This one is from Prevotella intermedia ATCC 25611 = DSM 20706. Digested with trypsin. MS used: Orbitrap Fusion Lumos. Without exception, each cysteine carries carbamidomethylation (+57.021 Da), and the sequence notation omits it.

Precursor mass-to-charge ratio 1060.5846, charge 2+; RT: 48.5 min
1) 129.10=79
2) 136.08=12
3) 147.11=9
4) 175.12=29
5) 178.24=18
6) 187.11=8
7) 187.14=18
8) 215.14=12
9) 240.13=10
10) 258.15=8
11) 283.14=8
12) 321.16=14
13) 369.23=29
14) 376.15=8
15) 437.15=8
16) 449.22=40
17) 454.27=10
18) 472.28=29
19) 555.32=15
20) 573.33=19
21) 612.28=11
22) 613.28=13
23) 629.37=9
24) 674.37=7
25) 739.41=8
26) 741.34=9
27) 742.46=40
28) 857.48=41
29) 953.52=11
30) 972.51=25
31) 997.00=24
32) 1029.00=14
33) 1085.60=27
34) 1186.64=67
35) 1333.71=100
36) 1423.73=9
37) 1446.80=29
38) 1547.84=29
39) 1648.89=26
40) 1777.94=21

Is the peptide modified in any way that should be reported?
No modifications to list.

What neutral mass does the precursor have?
The value is 2119.155 Da, the product of (m/z − 1.00728) and 2.

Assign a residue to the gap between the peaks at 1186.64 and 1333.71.
Spacing 147.07 -> phenylalanine (F), residue mass 147.07.

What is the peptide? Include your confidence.
1) TLKETTLFTLDDINAVVAR: high

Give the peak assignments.
1333.71 is y12, 1186.64 is y11, 857.48 is y8, 742.46 is y7, 175.12 is y1, 1547.84 is y14, 1446.80 is y13, 472.28 is b4, 1085.60 is y10, 1648.89 is y15, 972.51 is y9, 1777.94 is y16, 573.33 is b5, 187.14 is a2, 555.32 is b5-18, 215.14 is b2, 953.52 is y17(2+), 240.13 is int. KE-18, 454.27 is b4-18, 629.37 is y6, 258.15 is int. KE, 674.37 is b6

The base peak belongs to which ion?
For m/z 1333.71, the assignment is y12: the last 12 residues (FTLDDINAVVAR), charge 1+.

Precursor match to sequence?
The calculated m/z is 1060.5835, so the error is +1.0 ppm.

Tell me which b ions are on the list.
b2, b4, b5 and b6.

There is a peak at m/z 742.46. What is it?
The peak at m/z 742.46 comes from y7, that is, the last 7 residues (INAVVAR), charge 1+.